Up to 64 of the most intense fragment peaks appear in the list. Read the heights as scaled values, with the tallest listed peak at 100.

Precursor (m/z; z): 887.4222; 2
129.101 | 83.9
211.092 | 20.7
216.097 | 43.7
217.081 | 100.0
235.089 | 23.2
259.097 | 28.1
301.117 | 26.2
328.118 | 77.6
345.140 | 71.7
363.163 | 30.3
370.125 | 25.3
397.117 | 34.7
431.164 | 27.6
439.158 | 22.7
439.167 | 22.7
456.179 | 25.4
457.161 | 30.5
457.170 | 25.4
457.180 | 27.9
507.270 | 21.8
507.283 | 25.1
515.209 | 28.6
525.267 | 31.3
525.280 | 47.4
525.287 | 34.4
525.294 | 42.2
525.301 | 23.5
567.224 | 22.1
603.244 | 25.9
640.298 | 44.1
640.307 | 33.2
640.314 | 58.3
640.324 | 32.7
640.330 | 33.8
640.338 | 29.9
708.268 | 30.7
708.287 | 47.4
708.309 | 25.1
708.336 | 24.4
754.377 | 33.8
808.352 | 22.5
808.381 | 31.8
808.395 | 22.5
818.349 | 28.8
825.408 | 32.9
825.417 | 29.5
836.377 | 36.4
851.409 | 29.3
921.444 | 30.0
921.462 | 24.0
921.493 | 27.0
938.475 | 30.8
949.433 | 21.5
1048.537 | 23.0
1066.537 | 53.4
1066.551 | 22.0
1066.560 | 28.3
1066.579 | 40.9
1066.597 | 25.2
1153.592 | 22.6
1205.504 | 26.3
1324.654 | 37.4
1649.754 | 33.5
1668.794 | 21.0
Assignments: 235.089 (y2 +ES); 363.163 (y3 +Q); 708.287 (y7); 836.377 (y8 +Q); 949.433 (y9 +L); 525.280 (b4); 640.307 (b5 +D); 754.377 (b6 +N); 825.408 (b7 +A); 938.475 (b8 +L); 1066.537 (b9 +Q); 1153.592 (b10 +S); 1324.654 (b12 +GN); 1668.794 (b15 +SQE); 217.081 (y2-H2O); 345.140 (y3-H2O); 603.244 (y6-H2O); 818.349 (y8-H2O); 507.270 (b4-H2O); 808.352 (b7-NH3); 921.444 (b8-NH3); 1048.537 (b9-H2O); 525.267 (b9-NH3²⁺); 301.117 (internal DNA)
Sequences that fit: {"(pyro)-QWKVDNALQSGNSQES": "99%"}
Calculated mass: 1772.7966 Da; Precursor mass error: +18.8 ppm; Share of listed intensity explained: 40%; Measured neutral mass: 1772.830 Da; Residues whose order the peaks leave open: Q1-V4, G11-N12

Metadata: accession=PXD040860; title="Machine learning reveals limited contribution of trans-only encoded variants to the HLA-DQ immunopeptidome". Organism: Homo sapiens. Sample conditions: run type: fraction series; strain: IHW09075; material: HLA-homozygous B lymphoblastoid cells; medium: RPMI with 15% fetal bovine serum and sodium pyruvate; extract: HLA-DQ-bound peptides (SPVL3 antibody affinity eluate); fraction: RP-HPLC fraction 20. No enzymatic digestion preceded the measurement of these peptides. Acquired on TripleTOF 5600.